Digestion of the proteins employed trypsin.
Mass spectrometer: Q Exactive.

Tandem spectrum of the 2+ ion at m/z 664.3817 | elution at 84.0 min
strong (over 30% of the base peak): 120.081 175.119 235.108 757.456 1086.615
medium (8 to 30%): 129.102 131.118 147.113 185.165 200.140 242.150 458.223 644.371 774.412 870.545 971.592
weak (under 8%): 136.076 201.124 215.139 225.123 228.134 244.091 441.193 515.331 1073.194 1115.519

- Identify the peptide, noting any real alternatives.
  LQDTLLELVQR, probability 99%

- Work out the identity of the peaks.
  175.119 y1; 515.331 y4; 644.371 y5; 757.456 y6; 870.545 y7; 971.592 y8; 1086.615 y9; 242.150 b2; 458.223 b4; 225.123 b2-NH3; 200.140 internal VQ-CO; 215.139 internal TL; 228.134 internal VQ; 244.091 internal QD

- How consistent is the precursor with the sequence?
  theoretical_mz=664.3826; error=-1.4 ppm.

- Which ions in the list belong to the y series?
  y1, y4, y5, y6, y7, y8 and y9.